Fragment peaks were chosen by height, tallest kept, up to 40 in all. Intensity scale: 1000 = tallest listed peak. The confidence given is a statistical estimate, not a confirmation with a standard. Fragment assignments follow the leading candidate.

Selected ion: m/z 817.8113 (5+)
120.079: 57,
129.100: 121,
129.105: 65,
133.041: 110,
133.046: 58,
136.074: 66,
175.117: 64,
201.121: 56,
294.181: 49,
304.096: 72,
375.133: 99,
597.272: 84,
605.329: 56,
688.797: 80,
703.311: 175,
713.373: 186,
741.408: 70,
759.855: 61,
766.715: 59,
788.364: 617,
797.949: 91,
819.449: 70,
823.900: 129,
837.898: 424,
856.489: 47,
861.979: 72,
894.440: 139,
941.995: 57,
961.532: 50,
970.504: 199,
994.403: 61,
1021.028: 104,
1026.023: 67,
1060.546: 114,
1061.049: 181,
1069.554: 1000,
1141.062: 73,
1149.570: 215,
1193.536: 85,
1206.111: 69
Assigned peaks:
y(1) 175.117
y(12)++ 741.408
y(13)++ 797.949
y(14)++ 861.979
y(15)++ 941.995
y(16)++ 970.504
y(17)++ 1021.028
y(18)++ 1069.554
y(18)+++ 713.373
y(19)++ 1149.570
y(19)+++ 766.715
y(20)++ 1206.111
b(12) 1193.536
b(12)++ 597.272
b(14)++ 703.311
b(15)++ 759.855
b(16)++ 788.364
b(17)++ 837.898
b(18)++ 894.440
y(18)-H2O++ 1060.546
y(18)-NH3++ 1061.049
y(19)-NH3++ 1141.062
Top hit: KAPDAGGC[+57.0215]LHADPDLGVLC[+57.0215]PTGC[+57.0215]QLQEALLQ[+0.9840]QERPIR 30% or KAPDAGGC[+57.0215]LHADPDLGVLC[+57.0215]PTGC[+57.0215]QLQEALLQQ[+0.9840]ERPIR 30% or KAPDAGGC[+57.0215]LHADPDLGVLC[+57.0215]PTGC[+57.0215]QLQ[+0.9840]EALLQQERPIR 25%
The doubt is over which residue is modified.
Neutral mass: 4084.020 Da

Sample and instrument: The biological material was derived from Homo sapiens. Sample conditions: clinical group: histologically normal; time: fetal; material: liver; extract: basic reversed-phase peptide fractionation; method: basic reversed-phase fractionation, LTQ Orbitrap Elite; fraction: 16. Proteins were cut into peptides with trypsin. MS2 fragmentation method: HCD.